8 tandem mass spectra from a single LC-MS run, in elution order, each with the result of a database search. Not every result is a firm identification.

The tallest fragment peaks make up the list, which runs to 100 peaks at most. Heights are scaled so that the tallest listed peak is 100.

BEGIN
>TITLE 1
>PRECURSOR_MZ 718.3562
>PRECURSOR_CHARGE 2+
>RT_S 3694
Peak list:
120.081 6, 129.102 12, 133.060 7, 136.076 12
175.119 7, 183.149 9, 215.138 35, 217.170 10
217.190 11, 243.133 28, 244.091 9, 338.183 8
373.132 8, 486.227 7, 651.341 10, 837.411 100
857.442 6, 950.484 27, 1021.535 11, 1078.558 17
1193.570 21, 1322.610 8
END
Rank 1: IEDQLGEVAE[+14.0157]YR - 80%; else IEDQLGE[+14.0157]VAEYR - 5%
Positional isomers that this scan does not fully resolve.
Interpreted peaks under the best match: y7 = 837.411; a2 = 215.138; b2 = 243.133; y8 = 950.484; y10 = 1193.570; y9 = 1078.558; imm Y = 136.076; y5 = 651.341; internal DQ = 244.091; internal EDQ = 373.132; y2 = 338.183; y11 = 1322.610; b4 = 486.227; y1 = 175.119

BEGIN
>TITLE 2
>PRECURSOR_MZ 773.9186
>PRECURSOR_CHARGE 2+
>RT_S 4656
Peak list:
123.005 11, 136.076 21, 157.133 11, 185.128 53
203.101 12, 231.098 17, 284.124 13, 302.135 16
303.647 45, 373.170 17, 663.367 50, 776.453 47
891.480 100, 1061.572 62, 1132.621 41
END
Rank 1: IATEAGIN[+0.9840]LSSLTQK - 90%
Chemical formula: C66H115N17O25
Precursor mass error: -1.5 ppm
Share of listed intensity explained: 73%
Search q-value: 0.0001
Interpreted peaks: y8 = 891.480; b2 = 185.128; y6 = 663.367; y7 = 776.453; y11 = 1132.621; internal TE = 231.098; internal ATEA = 373.170; internal ATE = 302.135; internal ATE-18 = 284.124; internal TE-28 = 203.101; a2 = 157.133

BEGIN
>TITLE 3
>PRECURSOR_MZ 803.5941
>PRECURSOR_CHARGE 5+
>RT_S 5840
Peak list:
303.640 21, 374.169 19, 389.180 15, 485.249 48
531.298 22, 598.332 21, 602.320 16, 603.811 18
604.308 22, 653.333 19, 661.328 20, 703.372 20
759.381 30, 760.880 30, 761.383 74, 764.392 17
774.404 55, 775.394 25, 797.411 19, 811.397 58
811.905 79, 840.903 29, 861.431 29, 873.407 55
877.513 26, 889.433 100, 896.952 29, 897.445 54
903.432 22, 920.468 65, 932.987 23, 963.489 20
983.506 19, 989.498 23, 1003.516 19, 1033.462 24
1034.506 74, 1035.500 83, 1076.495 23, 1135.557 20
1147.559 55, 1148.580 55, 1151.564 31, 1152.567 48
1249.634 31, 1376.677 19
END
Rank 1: N[+0.9840]RFIENEEGKWLYLGEDGAAVTGSQTINGQHLYFR - 40%; else NRFIENEEGKWLYLGEDGAAVTGSQTIN[+0.9840]GQHLYFR - 30%
Positional isomers that this scan does not fully resolve.
Interpreted peaks under the best match: y8 13C = 1035.500; y14^2+ 13C = 811.905; y8 = 1034.506; y7 = 920.468; y14^2+ = 811.397; b14^2+ = 897.445; y3 = 485.249; b12^2+ = 759.381; y13^2+ = 760.880; b13^2+ = 840.903; b8 = 1033.462; b18^2+ = 1076.495; y7-17 = 903.432; y4 = 598.332; b5 = 661.328

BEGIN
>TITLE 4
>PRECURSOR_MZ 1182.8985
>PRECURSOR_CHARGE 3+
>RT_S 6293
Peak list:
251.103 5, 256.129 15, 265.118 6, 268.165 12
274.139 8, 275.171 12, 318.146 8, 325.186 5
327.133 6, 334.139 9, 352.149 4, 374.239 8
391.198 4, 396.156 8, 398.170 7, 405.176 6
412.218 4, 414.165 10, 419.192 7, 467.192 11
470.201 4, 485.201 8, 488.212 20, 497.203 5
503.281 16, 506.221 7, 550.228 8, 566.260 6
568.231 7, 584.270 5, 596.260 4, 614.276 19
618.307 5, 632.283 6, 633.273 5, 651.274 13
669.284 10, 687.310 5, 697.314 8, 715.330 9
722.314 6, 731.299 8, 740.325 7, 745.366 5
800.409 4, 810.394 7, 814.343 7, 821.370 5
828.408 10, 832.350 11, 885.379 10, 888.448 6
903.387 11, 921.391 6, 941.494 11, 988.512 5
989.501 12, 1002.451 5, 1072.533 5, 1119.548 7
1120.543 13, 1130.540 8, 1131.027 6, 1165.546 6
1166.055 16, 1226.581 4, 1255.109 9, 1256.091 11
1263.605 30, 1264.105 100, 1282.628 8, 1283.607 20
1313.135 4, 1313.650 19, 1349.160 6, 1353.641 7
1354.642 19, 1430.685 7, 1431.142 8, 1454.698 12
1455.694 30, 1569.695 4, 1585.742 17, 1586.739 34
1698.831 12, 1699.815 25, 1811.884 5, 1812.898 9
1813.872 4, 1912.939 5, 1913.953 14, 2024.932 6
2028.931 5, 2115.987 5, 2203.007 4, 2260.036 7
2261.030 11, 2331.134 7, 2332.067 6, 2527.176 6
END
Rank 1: TATYSYYAVPVAGSSDTLLMTAYMTNRN[+0.9840]EVAGK - 95%
Chemical formula: C155H240N38O53S2
Precursor mass error: +1.2 ppm
Share of listed intensity explained: 61%
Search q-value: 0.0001
Interpreted peaks: y24^2+ = 1264.105; y14 = 1586.739; y13 = 1455.694; y15 = 1699.815; y11 = 1283.607; y25^2+ = 1313.650; y12 = 1354.642; y5 = 503.281; y22^2+ = 1166.055; b3-18 = 256.129; y17 = 1913.953; y10 = 1120.543; internal AVP = 268.165; y9 = 989.501; y3 = 275.171; internal MTAY = 467.192; b8-18 = 903.387; y21 13C = 2261.030; b7-18 = 832.350; internal YSY = 414.165; b6-18 = 669.284; internal TYS-18 = 334.139; y16 = 1812.898; y24-18^2+ = 1255.109; b3 = 274.139; y4 = 374.239; y21^2+ = 1130.540; internal SYYA = 485.201; internal YMT = 396.156; y27^2+ = 1430.685; y22 = 2331.134; y21 = 2260.036; b5-18 = 506.221; internal YYA = 398.170; b4-18 = 419.192; b8 = 921.391; internal YY = 327.133; y24 = 2527.176; internal TY = 265.118; y8 = 888.448; y26^2+ = 1349.160; y19 = 2115.987; internal PVAG = 325.186; internal YS = 251.103; b6 = 687.310; b9-18 = 1002.451; y6 = 618.307; y14-17 = 1569.695; internal PVAGS = 412.218; y20 = 2203.007; internal TYS = 352.149

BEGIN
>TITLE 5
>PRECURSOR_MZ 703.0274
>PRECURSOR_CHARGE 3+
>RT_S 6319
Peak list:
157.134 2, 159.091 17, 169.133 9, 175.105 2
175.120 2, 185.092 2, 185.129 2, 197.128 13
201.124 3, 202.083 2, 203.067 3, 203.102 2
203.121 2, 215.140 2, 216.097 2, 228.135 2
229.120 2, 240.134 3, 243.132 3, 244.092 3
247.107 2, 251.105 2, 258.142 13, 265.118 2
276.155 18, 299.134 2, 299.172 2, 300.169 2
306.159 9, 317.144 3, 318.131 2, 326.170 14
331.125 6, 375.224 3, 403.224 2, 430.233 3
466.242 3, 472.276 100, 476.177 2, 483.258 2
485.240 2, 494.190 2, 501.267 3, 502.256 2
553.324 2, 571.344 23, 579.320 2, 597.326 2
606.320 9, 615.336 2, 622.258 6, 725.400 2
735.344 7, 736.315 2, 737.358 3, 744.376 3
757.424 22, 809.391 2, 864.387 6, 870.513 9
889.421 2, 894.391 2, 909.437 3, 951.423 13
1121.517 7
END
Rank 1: no confident match

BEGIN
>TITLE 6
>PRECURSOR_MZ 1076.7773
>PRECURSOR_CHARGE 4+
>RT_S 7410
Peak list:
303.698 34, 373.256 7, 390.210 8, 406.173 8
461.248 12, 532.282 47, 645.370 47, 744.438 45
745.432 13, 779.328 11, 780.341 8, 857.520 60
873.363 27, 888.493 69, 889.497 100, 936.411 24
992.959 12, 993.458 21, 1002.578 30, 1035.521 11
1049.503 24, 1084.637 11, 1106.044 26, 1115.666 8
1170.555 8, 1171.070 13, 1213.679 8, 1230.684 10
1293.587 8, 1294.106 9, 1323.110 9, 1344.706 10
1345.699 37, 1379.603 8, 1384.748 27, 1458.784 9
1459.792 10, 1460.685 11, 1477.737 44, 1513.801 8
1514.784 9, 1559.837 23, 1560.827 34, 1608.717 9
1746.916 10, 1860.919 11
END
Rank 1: RGAGMGGGNDEREQTLNQLLIEMDGFEGNENIIVIAATNR isolated at M+1 - 90%
Chemical formula: C178H292N56O64S2
Share of listed intensity explained: 43%
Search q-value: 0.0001
Interpreted peaks: y8 = 857.520; y5 = 532.282; y6 = 645.370; y7 = 744.438; b10 = 873.363; y13 = 1384.748; b21^2+ = 1106.044; b18^2+ = 936.411; b20^2+ = 1049.503; b19^2+ 13C = 993.458; y4 = 461.248; b19^2+ = 992.959; y10 = 1084.637; b22^2+ = 1170.555; b24^2+ = 1293.587; y3 = 390.210; y11 = 1213.679; y14 = 1513.801

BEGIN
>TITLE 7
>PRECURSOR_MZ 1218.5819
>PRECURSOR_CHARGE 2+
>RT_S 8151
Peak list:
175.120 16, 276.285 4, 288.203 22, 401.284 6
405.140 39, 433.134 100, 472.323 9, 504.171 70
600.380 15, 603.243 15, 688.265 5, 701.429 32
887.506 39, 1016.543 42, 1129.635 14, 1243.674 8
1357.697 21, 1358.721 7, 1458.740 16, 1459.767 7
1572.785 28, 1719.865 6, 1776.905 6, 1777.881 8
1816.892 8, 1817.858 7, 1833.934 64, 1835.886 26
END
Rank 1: DN[-17.0265]GYAVGGFNTNNLEWTQAILR - 70%
Interpreted peaks: b4 = 433.134; b5 = 504.171; y16 = 1833.934; y8 = 1016.543; a4 = 405.140; y7 = 887.506; y6 = 701.429; y13 = 1572.785; y2 = 288.203; y11 = 1357.697; y1 = 175.120; b6 = 603.243; y5 = 600.380; y9 = 1129.635; y4 = 472.323; y16-17 = 1816.892; y10 = 1243.674; y3 = 401.284; y14 = 1719.865; y15 = 1776.905

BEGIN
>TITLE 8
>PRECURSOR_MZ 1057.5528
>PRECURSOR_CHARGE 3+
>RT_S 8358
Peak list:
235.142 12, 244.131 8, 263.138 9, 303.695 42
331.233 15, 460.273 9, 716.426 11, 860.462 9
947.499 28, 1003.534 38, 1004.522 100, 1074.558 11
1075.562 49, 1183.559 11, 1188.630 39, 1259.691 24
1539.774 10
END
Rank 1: VYATYTQEQVDKIVAAMALAGSEASLQ[+0.9840]LAK - 90%
Chemical formula: C140H228N34O47S
Precursor mass error: +4.7 ppm
Share of listed intensity explained: 74%
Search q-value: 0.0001
Interpreted peaks: y10 = 1004.522; y11 = 1075.562; y12 = 1188.630; y9 = 947.499; y13 = 1259.691; y3 = 331.233; a2 = 235.142; b10 = 1183.559; b13 = 1539.774; b2 = 263.138; y4 = 460.273; y8 = 860.462

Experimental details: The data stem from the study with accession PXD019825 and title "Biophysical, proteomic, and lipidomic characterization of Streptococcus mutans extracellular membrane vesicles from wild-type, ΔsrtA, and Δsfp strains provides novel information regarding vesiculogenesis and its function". The material is from Streptococcus mutans serotype C. Sample details: material: cytoplasmic membrane; medium: Terleckyj defined medium; genotype: sfp deletion. The enzyme used for digestion was trypsin. Run on Q Exactive HF.